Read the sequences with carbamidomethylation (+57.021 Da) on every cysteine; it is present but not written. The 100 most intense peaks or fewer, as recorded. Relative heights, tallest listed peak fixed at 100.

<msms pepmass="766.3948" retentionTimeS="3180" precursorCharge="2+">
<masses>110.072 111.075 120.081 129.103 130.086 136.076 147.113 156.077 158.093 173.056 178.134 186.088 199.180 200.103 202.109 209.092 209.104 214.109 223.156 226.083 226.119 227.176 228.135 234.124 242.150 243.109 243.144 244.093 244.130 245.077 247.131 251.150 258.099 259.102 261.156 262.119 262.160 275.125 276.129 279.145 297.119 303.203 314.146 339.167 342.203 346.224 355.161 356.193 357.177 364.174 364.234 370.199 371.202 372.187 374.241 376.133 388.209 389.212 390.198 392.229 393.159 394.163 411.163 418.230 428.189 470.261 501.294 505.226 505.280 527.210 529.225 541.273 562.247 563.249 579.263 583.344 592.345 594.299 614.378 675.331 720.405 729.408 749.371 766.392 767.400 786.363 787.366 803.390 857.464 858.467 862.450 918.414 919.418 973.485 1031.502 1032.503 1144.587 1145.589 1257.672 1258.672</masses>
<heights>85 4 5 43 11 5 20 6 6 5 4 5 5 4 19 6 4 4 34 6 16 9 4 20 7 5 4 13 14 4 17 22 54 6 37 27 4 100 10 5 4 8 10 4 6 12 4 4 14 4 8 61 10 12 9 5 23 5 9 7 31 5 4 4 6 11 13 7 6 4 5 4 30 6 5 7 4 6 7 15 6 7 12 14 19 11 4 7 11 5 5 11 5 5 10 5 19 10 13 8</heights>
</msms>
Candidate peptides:
1. HHIIIDQIGDENK (very strong)
Molecular formula: C66H106N20O22 | Calculated monoisotopic mass: 1530.7791 Da | Matched intensity: 66% | Cleavages seen: 11 of 12 | Order not fixed by the main ion series: none
Peaks accounted for: 147.11 (y1); 261.16 (y2); 390.20 (y3); 505.23 (y4); 562.25 (y5); 675.33 (y6); 803.39 (y7); 918.41 (y8); 1031.50 (y9); 1144.59 (y10); 1257.67 (y11); 275.13 (b2); 388.21 (b3); 501.29 (b4); 614.38 (b5); 729.41 (b6); 857.46 (b7); 129.10 (y1-H2O); 130.09 (y1-NH3); 243.14 (y2-H2O); 244.13 (y2-NH3); 372.19 (y3-H2O); 786.36 (y7-NH3); 370.20 (b3-H2O); 505.28 (b9-H2O(2+)); 247.13 (a2); 173.06 (internal GD); 199.18 (internal II-CO); 223.16 (internal HI-CO); 227.18 (internal II); 242.15 (internal QI); 244.09 (internal DQ); 245.08 (internal DE); 251.15 (internal HI); 342.20 (internal IID); 357.18 (internal IDQ); 364.23 (internal HII); 470.26 (internal IIDQ); 110.07 (imm(H)); 111.08 (imm(H) iso1); 262.16 (y2 iso1); 276.13 (b2 iso1); 371.20 (b3-H2O iso1); 389.21 (b3 iso1); 563.25 (y5 iso1); 787.37 (y7-NH3 iso1); 858.47 (b7 iso1); 919.42 (y8 iso1); 1032.50 (y9 iso1); 1145.59 (y10 iso1); 1258.67 (y11 iso1)

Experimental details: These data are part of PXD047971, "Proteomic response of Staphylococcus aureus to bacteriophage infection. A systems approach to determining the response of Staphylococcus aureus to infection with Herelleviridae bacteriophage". The sample was obtained from Staphylococcus aureus. Recorded for this sample: strain: SA191REV (sequence type 239); material: cells; medium: LB. The digest was prepared with trypsin. Tandem mass spectra were obtained on Q Exactive HF.